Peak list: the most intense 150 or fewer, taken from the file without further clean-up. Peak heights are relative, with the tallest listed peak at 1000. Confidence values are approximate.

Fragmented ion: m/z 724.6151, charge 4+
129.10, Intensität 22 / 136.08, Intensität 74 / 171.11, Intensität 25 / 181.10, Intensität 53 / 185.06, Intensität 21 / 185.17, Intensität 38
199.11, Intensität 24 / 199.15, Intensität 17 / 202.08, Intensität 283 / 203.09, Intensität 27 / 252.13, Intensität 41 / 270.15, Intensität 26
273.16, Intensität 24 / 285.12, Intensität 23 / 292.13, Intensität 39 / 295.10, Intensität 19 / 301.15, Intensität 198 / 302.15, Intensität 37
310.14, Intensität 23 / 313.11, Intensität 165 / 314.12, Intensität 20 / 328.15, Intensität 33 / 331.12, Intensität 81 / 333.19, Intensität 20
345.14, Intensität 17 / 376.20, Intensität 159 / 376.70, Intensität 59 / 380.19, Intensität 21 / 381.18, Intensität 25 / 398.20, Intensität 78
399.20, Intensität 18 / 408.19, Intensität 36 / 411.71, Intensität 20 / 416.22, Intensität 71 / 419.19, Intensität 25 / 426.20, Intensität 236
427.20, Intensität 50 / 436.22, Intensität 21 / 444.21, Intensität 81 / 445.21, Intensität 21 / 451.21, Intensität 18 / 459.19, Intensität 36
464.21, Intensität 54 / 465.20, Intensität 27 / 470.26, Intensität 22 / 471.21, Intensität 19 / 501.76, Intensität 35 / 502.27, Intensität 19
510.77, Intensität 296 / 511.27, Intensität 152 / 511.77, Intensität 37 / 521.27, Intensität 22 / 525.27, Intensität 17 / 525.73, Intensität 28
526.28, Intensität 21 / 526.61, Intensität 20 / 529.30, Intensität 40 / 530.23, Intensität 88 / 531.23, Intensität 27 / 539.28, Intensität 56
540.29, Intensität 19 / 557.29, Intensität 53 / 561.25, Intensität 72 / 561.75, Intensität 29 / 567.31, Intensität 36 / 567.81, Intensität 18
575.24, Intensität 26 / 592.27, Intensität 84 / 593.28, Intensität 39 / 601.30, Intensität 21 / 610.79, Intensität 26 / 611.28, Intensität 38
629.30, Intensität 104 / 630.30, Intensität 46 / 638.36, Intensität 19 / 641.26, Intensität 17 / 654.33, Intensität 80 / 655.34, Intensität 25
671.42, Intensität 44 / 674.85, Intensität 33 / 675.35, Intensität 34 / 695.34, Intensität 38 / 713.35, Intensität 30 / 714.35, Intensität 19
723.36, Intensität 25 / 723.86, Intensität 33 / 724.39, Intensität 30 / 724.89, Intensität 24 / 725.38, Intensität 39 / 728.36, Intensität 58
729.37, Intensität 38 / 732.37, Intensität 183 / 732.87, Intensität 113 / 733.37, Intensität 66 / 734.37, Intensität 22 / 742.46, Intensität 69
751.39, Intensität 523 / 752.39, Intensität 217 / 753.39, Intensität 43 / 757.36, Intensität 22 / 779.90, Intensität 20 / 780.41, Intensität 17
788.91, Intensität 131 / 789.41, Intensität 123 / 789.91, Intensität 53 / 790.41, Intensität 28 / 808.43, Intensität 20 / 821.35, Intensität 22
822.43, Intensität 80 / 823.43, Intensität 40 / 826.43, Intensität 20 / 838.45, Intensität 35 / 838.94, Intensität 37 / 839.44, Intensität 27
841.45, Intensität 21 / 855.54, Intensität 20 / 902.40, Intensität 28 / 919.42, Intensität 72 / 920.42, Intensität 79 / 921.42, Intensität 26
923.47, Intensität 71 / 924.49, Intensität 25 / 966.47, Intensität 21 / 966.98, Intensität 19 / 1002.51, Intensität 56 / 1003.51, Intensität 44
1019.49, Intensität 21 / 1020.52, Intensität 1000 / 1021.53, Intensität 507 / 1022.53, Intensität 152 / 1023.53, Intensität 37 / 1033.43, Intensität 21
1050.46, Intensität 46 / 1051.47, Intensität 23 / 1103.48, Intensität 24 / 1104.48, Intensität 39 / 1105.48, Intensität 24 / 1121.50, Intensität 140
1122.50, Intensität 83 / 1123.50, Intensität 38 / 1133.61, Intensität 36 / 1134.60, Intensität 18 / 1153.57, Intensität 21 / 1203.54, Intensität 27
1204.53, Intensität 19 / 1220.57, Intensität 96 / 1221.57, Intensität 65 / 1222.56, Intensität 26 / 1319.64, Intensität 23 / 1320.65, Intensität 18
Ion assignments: 1020.52 = y10, 751.39 = y7, 1021.53 = y10 iso1, 510.77 = y10++, 202.08 = b2, 752.39 = y7 iso1, 301.15 = b3, 732.37 = y15++, 376.20 = y7++, 511.27 = y10++ iso1, 1022.53 = y10 iso2, 1121.50 = b10, 788.91 = y16++, 789.41 = y16++ iso1, 732.87 = y15++ iso1, 629.30 = internal-PTEMAV, 1220.57 = b11, 530.23 = internal-PTEMA, 592.27 = b5, 1122.50 = b10 iso1, 331.12 = internal-N(+0.98)GGT, 654.33 = y6, 822.43 = y8, 920.42 = b8 iso1, 136.08 = immonium Y, 919.42 = b8, 923.47 = y9, 733.37 = y15++ iso2, 1221.57 = b11 iso1, 376.70 = y7++ iso1, 1002.51 = y10-H2O, 464.21 = b4, 181.10 = internal-PT-H2O, 789.91 = y16++ iso2, 630.30 = internal-PTEMAV iso1, 1050.46 = b9, 1003.51 = y10-H2O iso1, 753.39 = y7 iso2, 252.13 = internal-PTA-H2O, 823.43 = y8 iso1, 1104.48 = b10-NH3, 292.13 = internal-YQ, 593.28 = b5 iso1, 1123.50 = b10 iso2, 511.77 = y10++ iso2, 302.15 = internal-MAV, 838.94 = y17++ iso1, 1023.53 = y10 iso3, 567.31 = y11++, 1133.61 = y11, 459.19 = internal-PTEM, 501.76 = y10-H2O++, 838.45 = y17++, 675.35 = y14++ iso1, 674.85 = y14++, 328.15 = internal-PTE, 902.40 = b8-NH3, 790.41 = y16++ iso3, 839.44 = y17++ iso2, 531.23 = internal-PTEMA iso1, 203.09 = internal-MA, 1203.54 = b11-NH3, 1222.56 = b11 iso2, 575.24 = b5-NH3, 270.15 = internal-PTA, 921.42 = b8 iso2, 171.11 = internal-AV, 655.34 = y6 iso1, 199.11 = internal-PT, 1103.48 = b10-H2O, 1105.48 = b10-NH3 iso1, 273.16 = a3, 1319.64 = b12, 1051.47 = b9 iso1, 310.14 = internal-PTE-H2O, 734.37 = y7-NH3, 185.06 = b2-NH3, 1033.43 = b9-NH3, 436.22 = a4, 779.90 = y16-H2O++, 411.71 = y8++, 333.19 = y3, 502.27 = y10-H2O++ iso1, 1320.65 = b12 iso1, 1134.60 = y11 iso1, 199.15 = internal-VV
Suggested sequence: SNVYQPTEMAVVLN(+0.98)GGTIPTAPPSHTGR
Certainty: 0.99
Runners-up: n/a
Chemical formula: C125H199N35O42S; Theoretical neutral mass: 2894.4233 Da; Mass error: +2.8 ppm; Protein: G-protein coupled receptor family C group 5 member B (GPRC5B, Q9NZH0); Position in protein: 373-400; Order not shown by the fragments: S1-N2, P6-E8, G15-T17, P23-H25, T26-R28

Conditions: The sample is from Homo sapiens. Enzymatic digestion was performed using trypsin. The spectra were recorded with HCD fragmentation.